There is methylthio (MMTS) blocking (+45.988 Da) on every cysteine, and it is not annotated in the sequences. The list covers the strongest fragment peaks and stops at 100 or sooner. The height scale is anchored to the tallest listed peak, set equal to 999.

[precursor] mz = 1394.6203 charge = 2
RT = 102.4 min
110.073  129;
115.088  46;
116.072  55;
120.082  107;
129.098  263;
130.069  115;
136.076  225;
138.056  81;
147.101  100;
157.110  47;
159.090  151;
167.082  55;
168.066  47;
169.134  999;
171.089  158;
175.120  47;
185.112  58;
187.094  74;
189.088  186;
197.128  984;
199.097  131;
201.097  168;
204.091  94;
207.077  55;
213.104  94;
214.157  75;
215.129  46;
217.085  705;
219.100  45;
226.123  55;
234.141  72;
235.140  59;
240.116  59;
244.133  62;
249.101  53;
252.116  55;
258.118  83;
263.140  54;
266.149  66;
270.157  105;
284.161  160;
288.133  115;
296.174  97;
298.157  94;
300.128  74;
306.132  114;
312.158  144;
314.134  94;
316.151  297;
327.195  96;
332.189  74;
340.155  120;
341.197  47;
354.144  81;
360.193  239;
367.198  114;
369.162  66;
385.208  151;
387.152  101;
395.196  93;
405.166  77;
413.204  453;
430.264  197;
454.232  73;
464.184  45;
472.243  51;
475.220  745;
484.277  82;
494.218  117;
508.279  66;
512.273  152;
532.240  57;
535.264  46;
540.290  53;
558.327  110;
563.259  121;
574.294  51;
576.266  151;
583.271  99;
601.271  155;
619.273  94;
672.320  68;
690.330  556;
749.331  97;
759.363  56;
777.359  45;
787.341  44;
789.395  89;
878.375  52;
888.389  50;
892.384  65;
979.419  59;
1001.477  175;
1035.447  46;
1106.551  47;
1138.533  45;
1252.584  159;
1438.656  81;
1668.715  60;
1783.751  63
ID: TDVPVYDGSWTEWGGHPDVPVSTSEA, secure
Modified residues: none; Chemical formula: C124H174N30O44; Monoisotopic mass: 2787.2300 Da; Mass error: -1.4 ppm; Share of listed intensity explained: 43%; Backbone bonds with an ion: 13 of 25; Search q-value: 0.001; Measured neutral mass: 2787.226 Da
Explained peaks:
110.073	H immonium
136.076	Y immonium
159.090	W immonium
189.088	a2
217.085	b2
219.100	y2
266.149	internal PVS-H2O
284.161	internal PVS
306.132	y3
312.158	internal DVP
316.151	b3
360.193	internal PVY
385.208	a4
395.196	b4-H2O
405.166	internal STSE
413.204	b4
472.243	internal PVSTS
475.220	internal PVYD
484.277	a5
494.218	y5
508.279	internal PDVPV
512.273	b5
532.240	internal PVYDG
619.273	internal PVYDGS
672.320	y7-H2O
690.330	y7
789.395	y8
1001.477	y10
1138.533	y11
1252.584	y13
1438.656	y14

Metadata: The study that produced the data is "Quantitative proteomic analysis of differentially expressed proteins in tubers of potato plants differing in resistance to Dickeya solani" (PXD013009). Sample origin: Solanum tuberosum. Conditions of this sample: material: tuber tissue. The digestion used trypsin. The instrument was Q Exactive.